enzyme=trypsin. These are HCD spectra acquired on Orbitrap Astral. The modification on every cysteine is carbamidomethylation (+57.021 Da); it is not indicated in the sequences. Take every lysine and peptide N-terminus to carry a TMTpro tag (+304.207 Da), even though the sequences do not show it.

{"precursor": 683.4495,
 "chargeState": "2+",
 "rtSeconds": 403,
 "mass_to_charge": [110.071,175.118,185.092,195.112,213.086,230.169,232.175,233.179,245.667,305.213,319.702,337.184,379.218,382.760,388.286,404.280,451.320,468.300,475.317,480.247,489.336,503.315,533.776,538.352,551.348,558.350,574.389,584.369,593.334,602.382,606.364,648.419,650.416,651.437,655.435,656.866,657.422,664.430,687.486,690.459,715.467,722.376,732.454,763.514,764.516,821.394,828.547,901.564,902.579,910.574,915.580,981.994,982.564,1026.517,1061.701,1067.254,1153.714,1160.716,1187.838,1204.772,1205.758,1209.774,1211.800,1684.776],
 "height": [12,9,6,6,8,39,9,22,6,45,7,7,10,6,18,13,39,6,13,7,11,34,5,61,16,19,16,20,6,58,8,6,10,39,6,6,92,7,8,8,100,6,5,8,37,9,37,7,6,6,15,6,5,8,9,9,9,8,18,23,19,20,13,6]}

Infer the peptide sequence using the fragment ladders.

Taking the precursor at m/z 683.4495 with its charge of 2+, we get a neutral mass of 1364.884 Da.

y series, read from the C-terminus, beginning at water plus a proton (19.018):
y1 451.320: +432.302 = K(+304.21)
y2 538.352: +87.032 = S
y3 651.437: +113.085 = L/I
y4 764.516: +113.079 = L/I
Step from the last y ion to MH+: 601.38 = a gap, not read here

b ions: N-terminus first, starting mass one proton (1.007):
b2 503.315: +502.308 = a gap (could be P + T, after taking off the terminal +304.21, in either order)
b3 602.382: +99.067 = V
b4 715.467: +113.085 = L/I
b5 828.547: +113.080 = L/I
b6 915.580: +87.033 = S
The whole peptide (MH+ - H2O) lies 432.30 above the last b ion, matching K(+304.21)

Reading, N- to C-terminus: [gap 502.308]VLLSK (unresolved stretches are given as masses). Mass does not tell L from I, so L stands for either.

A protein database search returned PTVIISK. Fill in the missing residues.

502.308: [TMTpro]-PT, 502.308 by calculation
The whole peptide comes to 1364.889 Da, against 1364.884 measured.

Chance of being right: 0.95
Interpreted peaks:
- b4, 715.467
- y2, 538.352
- b3, 602.382
- cleaved tag, 305.213
- y3, 651.437
- y1, 451.320
- b5, 828.547
- y4, 764.516
- b2, 503.315
- b3-H2O, 584.369
- a3, 574.389
- b6, 915.580
- a2, 475.317
- y4(2+), 382.760